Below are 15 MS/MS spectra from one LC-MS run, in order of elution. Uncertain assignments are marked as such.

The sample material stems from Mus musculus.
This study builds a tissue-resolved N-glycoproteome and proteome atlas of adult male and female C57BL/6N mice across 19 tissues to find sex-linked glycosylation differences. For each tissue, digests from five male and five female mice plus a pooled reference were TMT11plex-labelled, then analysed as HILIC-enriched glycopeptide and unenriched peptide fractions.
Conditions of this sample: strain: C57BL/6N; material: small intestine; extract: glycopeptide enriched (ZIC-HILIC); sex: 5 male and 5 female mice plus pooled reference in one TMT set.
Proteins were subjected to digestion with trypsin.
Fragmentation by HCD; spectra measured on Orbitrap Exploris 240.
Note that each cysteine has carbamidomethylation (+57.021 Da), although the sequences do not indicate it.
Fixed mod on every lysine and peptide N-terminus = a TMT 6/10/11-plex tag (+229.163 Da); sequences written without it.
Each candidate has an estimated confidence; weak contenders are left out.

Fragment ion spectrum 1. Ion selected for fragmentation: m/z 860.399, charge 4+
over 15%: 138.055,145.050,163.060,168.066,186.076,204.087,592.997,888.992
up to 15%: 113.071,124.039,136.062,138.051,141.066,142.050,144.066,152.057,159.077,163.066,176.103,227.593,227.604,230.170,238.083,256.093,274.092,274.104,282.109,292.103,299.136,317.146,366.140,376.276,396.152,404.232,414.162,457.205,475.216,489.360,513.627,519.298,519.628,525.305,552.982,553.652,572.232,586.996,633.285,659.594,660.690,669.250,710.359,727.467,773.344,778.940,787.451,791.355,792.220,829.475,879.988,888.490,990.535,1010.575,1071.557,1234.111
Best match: STEVSNHTLK with an N-glycan of about 1865 Da, composition not settled
Certainty: 90%
Not ruled out: none
Peak assignments: {"204.087": "oxonium HexNAc", "138.055": "oxonium HexNAc fragment", "186.076": "oxonium HexNAc-H2O", "888.992": "Y1^2+", "168.066": "oxonium HexNAc-2H2O", "592.997": "Y1^3+", "144.066": "oxonium HexNAc fragment", "366.140": "oxonium HexHexNAc", "787.451": "Y0^2+", "1071.557": "Y3^2+", "660.690": "Y2^3+", "990.535": "Y2^2+", "525.305": "Y0^3+", "519.298": "a3", "230.170": "cleaved tag", "489.360": "y2", "376.276": "y1", "1010.575": "y7-17", "727.467": "y4"}

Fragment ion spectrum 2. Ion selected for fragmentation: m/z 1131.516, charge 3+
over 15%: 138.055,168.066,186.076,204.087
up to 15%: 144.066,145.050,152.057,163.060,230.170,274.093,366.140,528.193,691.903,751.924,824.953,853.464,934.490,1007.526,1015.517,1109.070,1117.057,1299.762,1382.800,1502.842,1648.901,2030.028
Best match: unidentified

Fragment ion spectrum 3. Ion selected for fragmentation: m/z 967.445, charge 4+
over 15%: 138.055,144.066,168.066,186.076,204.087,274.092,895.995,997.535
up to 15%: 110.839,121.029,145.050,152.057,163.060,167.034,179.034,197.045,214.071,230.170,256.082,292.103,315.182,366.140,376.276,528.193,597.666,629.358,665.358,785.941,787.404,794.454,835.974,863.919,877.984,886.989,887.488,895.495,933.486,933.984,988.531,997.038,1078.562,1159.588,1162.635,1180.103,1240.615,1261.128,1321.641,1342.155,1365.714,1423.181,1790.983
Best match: RQDPVSWNK with an N-glycan of about 2279 Da, composition not settled
Certainty: 90%
Not ruled out: none
Peak assignments: {"204.087": "oxonium HexNAc", "138.055": "oxonium HexNAc fragment", "186.076": "oxonium HexNAc-H2O", "168.066": "oxonium HexNAc-2H2O", "895.995": "Y1^2+", "997.535": "Y2^2+", "144.066": "oxonium HexNAc fragment", "274.092": "oxonium NeuAc-H2O", "629.358": "b3", "366.140": "oxonium HexHexNAc", "1078.562": "Y3^2+", "1790.983": "Y1", "315.182": "b3^2+", "292.103": "oxonium NeuAc", "1159.588": "Y4^2+", "794.454": "Y0^2+", "597.666": "Y1^3+", "1240.615": "Y5^2+", "230.170": "cleaved tag", "665.358": "Y2^3+", "895.495": "b6-17", "376.276": "y1", "528.193": "oxonium Hex2HexNAc"}

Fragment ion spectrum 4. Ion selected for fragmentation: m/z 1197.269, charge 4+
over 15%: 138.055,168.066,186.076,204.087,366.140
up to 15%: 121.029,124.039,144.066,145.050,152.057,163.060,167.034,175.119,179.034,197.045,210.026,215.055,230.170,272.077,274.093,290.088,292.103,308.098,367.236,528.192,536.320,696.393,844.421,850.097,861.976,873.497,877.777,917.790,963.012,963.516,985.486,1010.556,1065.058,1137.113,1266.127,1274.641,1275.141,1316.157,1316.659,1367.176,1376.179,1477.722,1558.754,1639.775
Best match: HSIEHFNNNTDHSHLFTLR, glycosylated (about 2238 Da of glycan, composition uncertain)
Certainty: 90%
Not ruled out: none
Peak assignments: {"138.055": "oxonium HexNAc fragment", "204.087": "oxonium HexNAc", "168.066": "oxonium HexNAc-2H2O", "186.076": "oxonium HexNAc-H2O", "366.140": "oxonium HexHexNAc", "1376.179": "Y1^2+", "144.066": "oxonium HexNAc fragment", "1275.141": "Y0^2+ M+1", "274.093": "oxonium NeuAc-H2O", "1010.556": "y8", "917.790": "Y1^3+", "1274.641": "Y0^2+", "850.097": "Y0^3+", "292.103": "oxonium NeuAc", "175.119": "y1", "1639.775": "Y4^2+", "1477.722": "Y2^2+", "696.393": "b4", "1558.754": "Y3^2+", "985.486": "Y2^3+", "230.170": "cleaved tag", "873.497": "y7", "528.192": "oxonium Hex2HexNAc", "536.320": "y4"}

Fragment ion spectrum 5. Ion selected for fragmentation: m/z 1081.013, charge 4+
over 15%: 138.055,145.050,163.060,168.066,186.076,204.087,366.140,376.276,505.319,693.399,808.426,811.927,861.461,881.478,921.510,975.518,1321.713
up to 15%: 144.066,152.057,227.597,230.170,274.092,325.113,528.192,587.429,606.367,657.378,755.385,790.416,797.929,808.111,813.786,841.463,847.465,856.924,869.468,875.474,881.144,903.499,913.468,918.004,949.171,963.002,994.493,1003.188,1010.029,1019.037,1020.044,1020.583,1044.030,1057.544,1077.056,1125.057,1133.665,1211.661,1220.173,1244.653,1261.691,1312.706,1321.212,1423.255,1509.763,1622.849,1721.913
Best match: KTNQSCELVIDSTEK plus an N-glycan near 1882 Da; its composition is open
Certainty: 90%
Not ruled out: none
Peak assignments: {"204.087": "oxonium HexNAc", "138.055": "oxonium HexNAc fragment", "881.478": "Y1^3+", "168.066": "oxonium HexNAc-2H2O", "1321.713": "Y1^2+", "186.076": "oxonium HexNAc-H2O", "808.426": "y5", "505.319": "y2", "376.276": "y1", "693.399": "y4", "366.140": "oxonium HexHexNAc", "921.510": "y6", "606.367": "y3", "144.066": "oxonium HexNAc fragment", "949.171": "Y2^3+", "755.385": "y11^2+", "1220.173": "Y0^2+", "1003.188": "Y3^3+", "230.170": "cleaved tag", "1020.583": "y7", "813.786": "Y0^3+", "1133.665": "y8", "274.092": "oxonium NeuAc-H2O", "903.499": "y6-18", "790.416": "y5-18", "1509.763": "y11", "587.429": "b1", "1423.255": "Y2^2+", "528.192": "oxonium Hex2HexNAc"}

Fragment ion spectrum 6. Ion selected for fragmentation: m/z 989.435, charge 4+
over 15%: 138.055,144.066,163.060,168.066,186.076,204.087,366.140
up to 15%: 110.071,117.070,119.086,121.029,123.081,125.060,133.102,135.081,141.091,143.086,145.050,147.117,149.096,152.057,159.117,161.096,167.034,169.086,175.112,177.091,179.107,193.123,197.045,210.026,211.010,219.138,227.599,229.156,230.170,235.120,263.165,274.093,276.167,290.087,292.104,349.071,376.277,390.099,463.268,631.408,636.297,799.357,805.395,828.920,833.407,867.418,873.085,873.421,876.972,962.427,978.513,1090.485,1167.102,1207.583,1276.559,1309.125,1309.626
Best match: SQLVNETHWQYYGTSDTR with an N-glycan of about 1541 Da, composition not settled
Certainty: 90%
Not ruled out: none
Peak assignments: {"138.055": "oxonium HexNAc fragment", "204.087": "oxonium HexNAc", "168.066": "oxonium HexNAc-2H2O", "186.076": "oxonium HexNAc-H2O", "366.140": "oxonium HexHexNAc", "144.066": "oxonium HexNAc fragment", "873.421": "Y1^3+ M+1", "276.167": "y2", "1309.626": "Y1^2+ M+1", "873.085": "Y1^3+", "230.170": "cleaved tag", "1309.125": "Y1^2+", "110.071": "imm. H", "962.427": "y8", "1090.485": "y9", "1276.559": "y10", "1207.583": "Y0^2+", "799.357": "y7", "805.395": "Y0^3+", "636.297": "y6"}

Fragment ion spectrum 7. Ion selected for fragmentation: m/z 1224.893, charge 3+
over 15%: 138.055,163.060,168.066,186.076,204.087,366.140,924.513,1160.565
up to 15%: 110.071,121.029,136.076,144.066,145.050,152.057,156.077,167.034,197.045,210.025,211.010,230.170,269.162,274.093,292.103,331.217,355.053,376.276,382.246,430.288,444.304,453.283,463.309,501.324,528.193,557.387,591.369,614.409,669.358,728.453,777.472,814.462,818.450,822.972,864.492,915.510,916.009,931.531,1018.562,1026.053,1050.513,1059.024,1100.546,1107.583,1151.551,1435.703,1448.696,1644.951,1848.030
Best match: TLLGYYNQSK with an N-glycan of about 2027 Da, composition not settled, taking the precursor as the M+1 isotope peak
Certainty: 90%
Not ruled out: none
Peak assignments: {"138.055": "oxonium HexNAc fragment", "204.087": "oxonium HexNAc", "168.066": "oxonium HexNAc-2H2O", "186.076": "oxonium HexNAc-H2O", "924.513": "Y1^2+", "366.140": "oxonium HexHexNAc", "144.066": "oxonium HexNAc fragment", "230.170": "cleaved tag", "822.972": "Y0^2+", "1026.053": "Y2^2+", "376.276": "y1", "557.387": "b3", "331.217": "b1", "463.309": "y2", "777.472": "b5", "444.304": "b2", "591.369": "y3", "136.076": "imm. Y", "1644.951": "Y0", "528.193": "oxonium Hex2HexNAc", "1848.030": "Y1", "614.409": "b4"}

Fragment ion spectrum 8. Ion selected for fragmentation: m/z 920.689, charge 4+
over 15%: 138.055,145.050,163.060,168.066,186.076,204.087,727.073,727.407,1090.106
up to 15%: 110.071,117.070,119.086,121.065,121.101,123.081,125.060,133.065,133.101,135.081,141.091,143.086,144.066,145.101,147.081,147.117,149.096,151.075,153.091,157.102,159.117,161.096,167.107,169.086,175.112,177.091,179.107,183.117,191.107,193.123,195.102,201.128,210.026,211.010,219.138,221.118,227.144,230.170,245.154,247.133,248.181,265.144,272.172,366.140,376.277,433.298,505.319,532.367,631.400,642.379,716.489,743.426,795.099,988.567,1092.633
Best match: FSVNQTTLLTHEK carrying about 1703 Da of N-glycan of unsettled composition, taking the precursor as the M+1 isotope peak
Certainty: 90%
Not ruled out: none
Peak assignments: {"138.055": "oxonium HexNAc fragment", "204.087": "oxonium HexNAc", "168.066": "oxonium HexNAc-2H2O", "727.407": "b11-18^2+", "186.076": "oxonium HexNAc-H2O", "1090.106": "Y1^2+", "727.073": "Y1^3+", "144.066": "oxonium HexNAc fragment", "366.140": "oxonium HexHexNAc", "230.170": "cleaved tag", "110.071": "imm. H", "376.277": "y1", "743.426": "y4", "642.379": "y3", "505.319": "y2", "988.567": "Y0^2+"}

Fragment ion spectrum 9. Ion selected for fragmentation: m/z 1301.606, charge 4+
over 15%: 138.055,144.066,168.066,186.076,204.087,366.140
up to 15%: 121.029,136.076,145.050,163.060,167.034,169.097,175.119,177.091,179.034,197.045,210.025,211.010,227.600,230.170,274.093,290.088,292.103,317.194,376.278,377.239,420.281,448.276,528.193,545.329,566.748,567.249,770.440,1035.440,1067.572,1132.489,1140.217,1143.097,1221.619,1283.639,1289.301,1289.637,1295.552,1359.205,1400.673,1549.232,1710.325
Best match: FAPPQPAEPWSSVKNATTYPPMCSQDAAR carrying about 1541 Da of N-glycan of unsettled composition
Certainty: 90%
Not ruled out: none
Peak assignments: {"138.055": "oxonium HexNAc fragment", "204.087": "oxonium HexNAc", "186.076": "oxonium HexNAc-H2O", "168.066": "oxonium HexNAc-2H2O", "366.140": "oxonium HexHexNAc", "144.066": "oxonium HexNAc fragment", "1289.637": "Y1^3+ M+1", "448.276": "b2", "1132.489": "y10", "770.440": "b5", "230.170": "cleaved tag", "1289.301": "Y1^3+", "567.249": "y10^2+ M+1", "1067.572": "b8", "377.239": "b1", "566.748": "y10^2+", "317.194": "y3", "528.193": "oxonium Hex2HexNAc", "175.119": "y1", "136.076": "imm. Y", "420.281": "a2", "1221.619": "Y0^3+", "1295.552": "y11", "1035.440": "y9", "545.329": "b3", "169.097": "internal AP"}

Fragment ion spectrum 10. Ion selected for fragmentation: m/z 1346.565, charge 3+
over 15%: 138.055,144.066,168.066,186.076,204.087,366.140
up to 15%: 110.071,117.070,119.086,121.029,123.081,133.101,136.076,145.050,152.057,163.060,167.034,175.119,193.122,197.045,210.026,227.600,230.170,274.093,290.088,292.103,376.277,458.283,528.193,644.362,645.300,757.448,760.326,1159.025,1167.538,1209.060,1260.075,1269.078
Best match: LDWLGNCSGLNDDSYGYR carrying about 1703 Da of N-glycan of unsettled composition, taking the precursor as the M+1 isotope peak
Certainty: 90%
Not ruled out: none
Peak assignments: {"138.055": "oxonium HexNAc fragment", "204.087": "oxonium HexNAc", "186.076": "oxonium HexNAc-H2O", "168.066": "oxonium HexNAc-2H2O", "144.066": "oxonium HexNAc fragment", "366.140": "oxonium HexHexNAc", "1269.078": "Y1^2+", "230.170": "cleaved tag", "1167.538": "Y0^2+", "458.283": "b2", "645.300": "y5", "760.326": "y6", "136.076": "imm. Y", "644.362": "b3", "528.193": "oxonium Hex2HexNAc", "175.119": "y1", "757.448": "b4"}

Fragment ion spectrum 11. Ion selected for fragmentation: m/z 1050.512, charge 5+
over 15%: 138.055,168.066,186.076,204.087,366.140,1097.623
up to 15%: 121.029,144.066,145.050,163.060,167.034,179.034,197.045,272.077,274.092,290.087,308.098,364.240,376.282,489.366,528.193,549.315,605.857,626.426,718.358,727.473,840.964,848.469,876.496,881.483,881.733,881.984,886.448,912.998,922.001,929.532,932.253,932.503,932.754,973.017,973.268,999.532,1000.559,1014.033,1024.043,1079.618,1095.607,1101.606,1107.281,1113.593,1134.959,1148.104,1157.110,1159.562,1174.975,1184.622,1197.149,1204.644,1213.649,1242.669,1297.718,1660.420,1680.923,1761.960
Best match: unknown

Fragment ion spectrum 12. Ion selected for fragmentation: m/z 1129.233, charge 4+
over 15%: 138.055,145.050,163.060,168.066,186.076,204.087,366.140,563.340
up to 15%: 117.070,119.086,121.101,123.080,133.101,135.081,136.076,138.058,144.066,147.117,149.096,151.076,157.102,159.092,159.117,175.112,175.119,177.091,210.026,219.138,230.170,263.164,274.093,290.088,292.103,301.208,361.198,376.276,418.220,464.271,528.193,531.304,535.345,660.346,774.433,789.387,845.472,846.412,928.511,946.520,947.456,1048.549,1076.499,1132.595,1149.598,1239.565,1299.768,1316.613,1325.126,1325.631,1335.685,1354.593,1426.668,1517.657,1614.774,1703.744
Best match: AYVPNATWYDYETGEELGWR plus an N-glycan near 1865 Da; its composition is open
Certainty: 90%
Not ruled out: none
Peak assignments: {"138.055": "oxonium HexNAc fragment", "204.087": "oxonium HexNAc", "168.066": "oxonium HexNAc-2H2O", "186.076": "oxonium HexNAc-H2O", "563.340": "b3", "366.140": "oxonium HexHexNAc", "1426.668": "Y1^2+", "144.066": "oxonium HexNAc fragment", "464.271": "b2", "947.456": "y8", "1325.631": "Y0^2+ M+1", "846.412": "y7", "159.092": "imm. W", "1354.593": "y11", "1239.565": "y10", "136.076": "imm. Y", "1517.657": "y12", "1325.126": "Y0^2+", "418.220": "y3", "531.304": "y4", "1076.499": "y9", "660.346": "y5", "230.170": "cleaved tag", "175.119": "y1", "535.345": "a3", "528.193": "oxonium Hex2HexNAc", "301.208": "b1", "946.520": "b7", "845.472": "b6", "928.511": "b7-18", "789.387": "y6", "1132.595": "b8", "361.198": "y2", "774.433": "b5", "1703.744": "y13"}

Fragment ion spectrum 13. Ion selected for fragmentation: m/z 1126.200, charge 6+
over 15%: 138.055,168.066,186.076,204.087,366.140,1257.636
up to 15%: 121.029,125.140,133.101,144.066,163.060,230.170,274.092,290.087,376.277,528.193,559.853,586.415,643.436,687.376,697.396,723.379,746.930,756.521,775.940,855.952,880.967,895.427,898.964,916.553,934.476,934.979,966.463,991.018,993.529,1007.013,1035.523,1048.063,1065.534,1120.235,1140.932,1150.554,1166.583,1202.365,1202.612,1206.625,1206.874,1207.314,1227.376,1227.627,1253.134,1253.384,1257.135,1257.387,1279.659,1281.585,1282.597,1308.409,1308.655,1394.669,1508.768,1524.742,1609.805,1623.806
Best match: no peptide assigned

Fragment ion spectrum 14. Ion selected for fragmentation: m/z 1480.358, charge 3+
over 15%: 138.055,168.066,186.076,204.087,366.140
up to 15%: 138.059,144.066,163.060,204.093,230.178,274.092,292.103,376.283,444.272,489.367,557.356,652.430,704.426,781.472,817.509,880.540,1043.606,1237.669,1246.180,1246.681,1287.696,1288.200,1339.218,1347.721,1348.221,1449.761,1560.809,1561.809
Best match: VDLFLNGTTEEYVEYLK with an N-glycan of about 1947 Da, composition not settled, taking the precursor as the M+1 isotope peak
Certainty: 90%
Not ruled out: none
Peak assignments: {"138.055": "oxonium HexNAc fragment", "204.087": "oxonium HexNAc", "168.066": "oxonium HexNAc-2H2O", "366.140": "oxonium HexHexNAc", "186.076": "oxonium HexNAc-H2O", "1348.221": "Y1^2+ M+1", "144.066": "oxonium HexNAc fragment", "1246.681": "Y0^2+ M+1", "1347.721": "Y1^2+", "444.272": "b2", "376.283": "y1", "704.426": "b4", "1246.180": "Y0^2+", "652.430": "y3", "781.472": "y4", "557.356": "b3", "817.509": "b5", "489.367": "y2", "1561.809": "y11 M+1", "880.540": "y5", "1560.809": "y11", "1043.606": "y6"}

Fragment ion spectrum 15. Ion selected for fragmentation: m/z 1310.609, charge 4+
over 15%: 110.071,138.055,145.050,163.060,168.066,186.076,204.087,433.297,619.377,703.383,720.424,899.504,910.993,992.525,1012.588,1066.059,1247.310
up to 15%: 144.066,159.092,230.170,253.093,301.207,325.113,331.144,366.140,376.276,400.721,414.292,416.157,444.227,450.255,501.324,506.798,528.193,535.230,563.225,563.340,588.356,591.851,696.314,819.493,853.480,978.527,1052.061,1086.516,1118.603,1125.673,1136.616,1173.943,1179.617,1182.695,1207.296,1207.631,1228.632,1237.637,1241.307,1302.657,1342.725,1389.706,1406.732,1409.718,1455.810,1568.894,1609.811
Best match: ALSSDPVIIGCLIHDYFPSGTMN(HexNAc2Hex8)VTWGK
Certainty: 90%
Not ruled out: none
PTMs: an N-glycan of composition HexNAc2Hex8 on N23
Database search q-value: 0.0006
Peak assignments: {"204.087": "oxonium HexNAc", "138.055": "oxonium HexNAc fragment", "703.383": "b5", "910.993": "b15^2+", "168.066": "oxonium HexNAc-2H2O", "720.424": "y4", "1066.059": "b17^2+", "433.297": "y2", "186.076": "oxonium HexNAc-H2O", "992.525": "b16^2+", "899.504": "b7", "1012.588": "b8", "619.377": "y3", "1247.310": "Y1^3+", "110.071": "imm. H", "366.140": "oxonium HexHexNAc", "1125.673": "b9", "144.066": "oxonium HexNAc fragment", "1179.617": "Y0^3+", "230.170": "cleaved tag", "1609.811": "y27-18^2+", "853.480": "b14^2+", "1406.732": "y11", "1568.894": "b13", "376.276": "y1", "301.207": "b1", "414.292": "b2", "819.493": "y5", "1455.810": "b12", "253.093": "internal HD", "563.225": "internal HDYF", "1342.725": "b11", "416.157": "internal HDY", "501.324": "b3", "1182.695": "b10", "331.144": "internal IGC", "1389.706": "y11-17", "588.356": "b4", "528.193": "oxonium Hex2HexNAc", "159.092": "imm. W", "444.227": "internal IIGC", "1302.657": "b22^2+"}